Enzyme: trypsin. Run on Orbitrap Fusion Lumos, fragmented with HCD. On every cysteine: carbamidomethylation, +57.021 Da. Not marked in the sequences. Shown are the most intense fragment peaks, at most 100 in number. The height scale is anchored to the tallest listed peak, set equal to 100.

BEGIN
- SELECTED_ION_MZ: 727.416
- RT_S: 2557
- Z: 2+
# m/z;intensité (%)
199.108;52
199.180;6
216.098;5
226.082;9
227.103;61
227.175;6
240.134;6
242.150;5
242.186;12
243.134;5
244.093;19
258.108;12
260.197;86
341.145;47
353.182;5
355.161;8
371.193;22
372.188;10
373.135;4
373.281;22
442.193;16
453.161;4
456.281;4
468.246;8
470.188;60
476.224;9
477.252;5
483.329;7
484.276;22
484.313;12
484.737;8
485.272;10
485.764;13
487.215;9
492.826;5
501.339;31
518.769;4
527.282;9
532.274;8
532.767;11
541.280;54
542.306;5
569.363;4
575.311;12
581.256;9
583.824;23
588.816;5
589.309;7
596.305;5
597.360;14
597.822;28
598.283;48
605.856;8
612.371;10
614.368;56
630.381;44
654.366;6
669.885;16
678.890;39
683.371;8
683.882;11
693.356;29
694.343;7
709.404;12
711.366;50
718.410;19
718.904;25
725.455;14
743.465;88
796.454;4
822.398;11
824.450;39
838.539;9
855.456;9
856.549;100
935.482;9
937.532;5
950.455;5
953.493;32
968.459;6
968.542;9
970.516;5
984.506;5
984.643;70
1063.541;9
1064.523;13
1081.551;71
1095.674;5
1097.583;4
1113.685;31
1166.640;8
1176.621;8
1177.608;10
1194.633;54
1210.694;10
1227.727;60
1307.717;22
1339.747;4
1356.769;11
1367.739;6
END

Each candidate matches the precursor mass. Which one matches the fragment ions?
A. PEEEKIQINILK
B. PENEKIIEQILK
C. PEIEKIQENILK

B

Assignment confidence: 99%
Fragment assignments: a2 = 199.108; int II-CO = 199.180; int EN-CO = 216.098; int EN-H2O = 226.082; b2 = 227.103; int II = 227.175; int QI = 242.150; y2-H2O = 242.186; int IE = 243.134; int EN = 244.093; int EQ = 258.108; y2 = 260.197; b3 = 341.145; int IEQ-H2O = 353.182; int IEQ = 371.193; int NEK = 372.188; int ENE = 373.135; y3 = 373.281; a4 = 442.193; b4-NH3 = 453.161; b8-H2O++ = 468.246; b4 = 470.188; b8++ = 477.252; y4-H2O = 483.329; int IIEQ = 484.276; y4-NH3 = 484.313; int NEKI = 485.272; y8++ = 492.826; y4 = 501.339; b9-H2O++ = 532.274; b9-NH3++ = 532.767; b9++ = 541.280; b5-NH3 = 581.256; b10-H2O++ = 588.816; b10-NH3++ = 589.309; b10++ = 597.822; b5 = 598.283; y10-NH3++ = 605.856; y5-H2O = 612.371; y10++ = 614.368; y5 = 630.381; b11++ = 654.366; y11-H2O++ = 669.885; y11++ = 678.890; a6 = 683.371; b6-H2O = 693.356; b6-NH3 = 694.343; b6 = 711.366; p-H2O++ = 718.410; p-NH3++ = 718.904; y6-H2O = 725.455; y6 = 743.465; a7 = 796.454; b7 = 824.450; y7-H2O = 838.539; y7 = 856.549; b8-H2O = 935.482; b8 = 953.493; y8 = 984.643; b9-H2O = 1063.541; b9-NH3 = 1064.523; b9 = 1081.551; y9-H2O = 1095.674; y9 = 1113.685; a10 = 1166.640; b10-H2O = 1176.621; b10-NH3 = 1177.608; b10 = 1194.633; y10-NH3 = 1210.694; y10 = 1227.727; b11 = 1307.717; y11-NH3 = 1339.747; y11 = 1356.769